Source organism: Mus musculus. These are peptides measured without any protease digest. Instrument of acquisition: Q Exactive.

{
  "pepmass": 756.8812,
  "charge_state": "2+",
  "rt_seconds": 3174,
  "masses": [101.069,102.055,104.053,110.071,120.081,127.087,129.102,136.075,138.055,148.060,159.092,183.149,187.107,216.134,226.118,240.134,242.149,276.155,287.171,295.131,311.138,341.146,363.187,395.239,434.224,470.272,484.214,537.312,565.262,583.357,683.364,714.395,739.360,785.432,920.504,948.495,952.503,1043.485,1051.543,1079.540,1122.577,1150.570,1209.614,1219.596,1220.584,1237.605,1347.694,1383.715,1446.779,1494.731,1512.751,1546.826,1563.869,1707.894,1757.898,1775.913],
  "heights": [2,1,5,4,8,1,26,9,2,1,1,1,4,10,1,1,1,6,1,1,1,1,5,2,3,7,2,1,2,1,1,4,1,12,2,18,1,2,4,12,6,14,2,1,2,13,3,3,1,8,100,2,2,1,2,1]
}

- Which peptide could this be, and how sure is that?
  RVVDLMAYMASKE (high)

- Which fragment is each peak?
  102.055: E immonium | 104.053: M immonium | 136.075: Y immonium | 148.060: y1 | 276.155: y2 | 287.171: internal ASK | 363.187: y3 | 434.224: y4 | 470.272: b4 | 565.262: y5 | 583.357: b5 | 714.395: b6 | 785.432: b7 | 920.504: a8 | 948.495: b8 | 1043.485: y9 | 1051.543: a9 | 1079.540: b9 | 1122.577: a10 | 1150.570: b10 | 1209.614: a11 | 1219.596: b11-H2O | 1220.584: b11-NH3 | 1237.605: b11 | 1347.694: b12-H2O | 1512.751: parent

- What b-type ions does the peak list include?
  b4, b5, b6, b7, b8, b9, b10 and b11.